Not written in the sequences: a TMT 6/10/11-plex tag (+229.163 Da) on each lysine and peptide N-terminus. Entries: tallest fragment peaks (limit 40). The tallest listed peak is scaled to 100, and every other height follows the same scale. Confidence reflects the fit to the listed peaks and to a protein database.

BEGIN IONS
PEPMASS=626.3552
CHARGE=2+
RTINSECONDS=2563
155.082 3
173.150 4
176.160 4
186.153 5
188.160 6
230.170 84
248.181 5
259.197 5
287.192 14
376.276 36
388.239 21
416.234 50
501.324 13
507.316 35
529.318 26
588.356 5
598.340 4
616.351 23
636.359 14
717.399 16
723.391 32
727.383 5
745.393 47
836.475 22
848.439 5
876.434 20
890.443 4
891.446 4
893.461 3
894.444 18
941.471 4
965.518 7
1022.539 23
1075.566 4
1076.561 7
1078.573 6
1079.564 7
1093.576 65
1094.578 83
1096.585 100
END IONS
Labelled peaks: y1 +K = 376.276, y2 +M = 507.316, y3 +E = 636.359, y4 +S = 723.391, y5 +L = 836.475, y6 +E = 965.518, b1 +G = 287.192, b2 +E = 416.234, b3 +L = 529.318, b4 +S = 616.351, b5 +E = 745.393, b6 +M = 876.434, b4-H2O = 598.340, b5-H2O = 727.383, a1 = 259.197, a2 = 388.239, a3 = 501.324, a4 = 588.356, a5 = 717.399, a6 = 848.439, intact tag = 230.170
ID: GELSEMK (confidence 0.99)
Elemental formula: C48[13C]8H96N10[15N]2O17S
Matched intensity: 58%
Cleavages seen: 6 of 6
Source protein: Muscle-specific protein 300 kDa (Msp300, M9MRD1)
Protein's organism: Drosophila melanogaster
Observed mass: 1250.696 Da

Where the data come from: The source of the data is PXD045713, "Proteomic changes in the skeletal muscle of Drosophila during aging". Sample source (organism): Drosophila melanogaster. Sample details: run type: fraction series; strain: w1118; material: thorax (skeletal muscle), male; mixed conditions: age 1 week and 8 weeks; fraction: 9. Protease: trypsin. Run on Orbitrap Fusion, fragmented with HCD.